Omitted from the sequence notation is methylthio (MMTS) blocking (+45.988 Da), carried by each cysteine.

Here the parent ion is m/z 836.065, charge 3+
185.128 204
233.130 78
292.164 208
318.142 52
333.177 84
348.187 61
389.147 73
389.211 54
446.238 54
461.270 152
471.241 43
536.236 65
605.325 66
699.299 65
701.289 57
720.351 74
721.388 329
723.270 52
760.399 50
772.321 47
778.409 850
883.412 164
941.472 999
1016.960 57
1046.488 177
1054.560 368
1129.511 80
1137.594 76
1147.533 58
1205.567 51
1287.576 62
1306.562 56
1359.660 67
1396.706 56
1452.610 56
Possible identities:
#1 IAYKEDYYTGTM(ox)IYGPYKGEK - high, 99%
Intensity explained: 87%; Cleavages seen: 13 of 20; Source protein: Leucine--tRNA ligase, cytoplasmic (CDC60, P26637)
Labelled peaks:
333.177 → y3
461.270 → y4
721.388 → y6
778.409 → y7
941.472 → y8
471.241 → y8++
1054.560 → y9
1359.660 → y12
185.128 → b2
348.187 → b3
605.325 → b5
720.351 → b6
883.412 → b7
1046.488 → b8
1147.533 → b9
1452.610 → b12
760.399 → y7-H2O
1137.594 → y10-CH4SO
1396.706 → y13-CH4SO
1129.511 → b9-H2O
1287.576 → b11-H2O
292.164 → internal YK
446.238 → internal GPYK
536.236 → internal YKED

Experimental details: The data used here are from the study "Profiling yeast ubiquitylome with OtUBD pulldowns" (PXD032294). The sample derives from Saccharomyces cerevisiae. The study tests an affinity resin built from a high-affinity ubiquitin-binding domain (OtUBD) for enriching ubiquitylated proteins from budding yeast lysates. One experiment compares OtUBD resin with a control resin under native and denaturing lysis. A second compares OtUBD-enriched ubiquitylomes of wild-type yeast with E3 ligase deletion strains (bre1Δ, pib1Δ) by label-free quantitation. The sample: material: whole cell lysate, affinity pulldown eluate; medium: YPD; time: mid-exponential phase. The digestion used trypsin. The data come from Q Exactive.